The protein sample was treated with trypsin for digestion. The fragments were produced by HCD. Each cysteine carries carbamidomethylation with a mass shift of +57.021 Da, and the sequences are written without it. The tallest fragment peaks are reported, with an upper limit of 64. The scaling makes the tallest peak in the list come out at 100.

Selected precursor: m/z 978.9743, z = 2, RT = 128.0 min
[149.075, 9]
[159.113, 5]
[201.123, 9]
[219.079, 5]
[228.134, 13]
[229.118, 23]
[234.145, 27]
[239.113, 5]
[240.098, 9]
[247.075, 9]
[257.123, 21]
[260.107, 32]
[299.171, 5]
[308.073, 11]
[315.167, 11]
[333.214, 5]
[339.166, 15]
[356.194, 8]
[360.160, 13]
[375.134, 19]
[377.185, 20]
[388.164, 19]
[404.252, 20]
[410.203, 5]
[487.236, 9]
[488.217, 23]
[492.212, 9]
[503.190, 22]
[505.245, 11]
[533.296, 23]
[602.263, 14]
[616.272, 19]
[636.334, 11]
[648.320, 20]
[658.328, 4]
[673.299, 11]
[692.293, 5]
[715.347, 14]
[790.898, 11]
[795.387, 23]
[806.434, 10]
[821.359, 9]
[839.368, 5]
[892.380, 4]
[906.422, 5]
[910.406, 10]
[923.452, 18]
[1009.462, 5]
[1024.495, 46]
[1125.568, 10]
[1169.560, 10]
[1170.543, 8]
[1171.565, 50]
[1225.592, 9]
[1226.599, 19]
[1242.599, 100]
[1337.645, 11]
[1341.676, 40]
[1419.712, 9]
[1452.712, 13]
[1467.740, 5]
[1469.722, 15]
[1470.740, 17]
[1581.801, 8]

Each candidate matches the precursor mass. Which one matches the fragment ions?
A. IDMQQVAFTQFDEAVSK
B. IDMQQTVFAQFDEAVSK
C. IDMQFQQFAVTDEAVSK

A

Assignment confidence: 0.99
Ions assigned:
mz,ion
201.12,a2
219.08,internal DM-CO
228.13,internal QV
229.12,b2
234.15,y2
247.08,internal DM
257.12,internal QQ
260.11,internal MQ
299.17,internal QVA
333.21,y3
356.19,internal QQV
360.16,b3
375.13,internal DMQ
377.19,internal FTQ
388.16,internal MQQ
404.25,y4
487.24,internal MQQV
488.22,b4
492.21,internal TQFD
503.19,internal DMQQ
533.30,y5
616.27,b5
648.32,y6
715.35,b6
795.39,y7
906.42,y8-NH3
923.45,y8
1024.50,y9
1171.57,y10
1225.59,y11-NH3
1242.60,y11
1341.68,y12
1452.71,y13-NH3
1469.72,y13